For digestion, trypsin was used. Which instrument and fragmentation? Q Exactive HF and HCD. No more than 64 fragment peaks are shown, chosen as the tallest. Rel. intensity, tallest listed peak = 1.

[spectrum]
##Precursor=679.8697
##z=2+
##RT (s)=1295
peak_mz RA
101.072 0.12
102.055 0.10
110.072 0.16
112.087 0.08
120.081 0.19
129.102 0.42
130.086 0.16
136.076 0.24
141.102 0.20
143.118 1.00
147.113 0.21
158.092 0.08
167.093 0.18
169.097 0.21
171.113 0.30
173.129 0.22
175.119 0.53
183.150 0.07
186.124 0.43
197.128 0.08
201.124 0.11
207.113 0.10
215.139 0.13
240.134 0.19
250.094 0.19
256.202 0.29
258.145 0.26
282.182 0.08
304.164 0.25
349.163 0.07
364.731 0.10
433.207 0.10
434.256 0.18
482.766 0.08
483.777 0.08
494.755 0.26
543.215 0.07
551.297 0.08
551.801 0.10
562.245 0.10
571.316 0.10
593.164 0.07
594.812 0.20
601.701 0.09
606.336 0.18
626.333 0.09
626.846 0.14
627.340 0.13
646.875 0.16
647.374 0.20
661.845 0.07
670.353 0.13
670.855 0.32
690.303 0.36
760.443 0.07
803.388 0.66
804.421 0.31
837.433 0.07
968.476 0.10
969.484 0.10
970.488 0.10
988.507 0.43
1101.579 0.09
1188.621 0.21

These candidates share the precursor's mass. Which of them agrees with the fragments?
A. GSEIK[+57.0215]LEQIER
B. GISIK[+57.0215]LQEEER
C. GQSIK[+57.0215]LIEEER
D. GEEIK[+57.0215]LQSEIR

Result: B, GISIK[+57.0215]LQEEER. b and y ions matched to peaks: 2 for A, 14 for B, 5 for C and 1 for D.

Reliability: fairly high, 90%
Interpreted peaks: y(1) at 175.119, y(2) at 304.164, y(3) at 433.207, y(4) at 562.245, y(5) at 690.303, y(6) at 803.388, y(7) at 988.507, y(7)++ at 494.755, y(8) at 1101.579, y(8)++ at 551.297, y(9) at 1188.621, y(9)++ at 594.812, b(2) at 171.113, b(3) at 258.145, y(1)-NH3 at 158.092, y(7)-H2O at 970.488, b(3)-H2O at 240.134, a(2) at 143.118, prec-H2O++ at 670.855, internal IS-CO at 173.129, internal IS at 201.124, Q immonium at 101.072, E immonium at 102.055, R-NH3 immonium at 112.087, y(8)++ M+1 at 551.801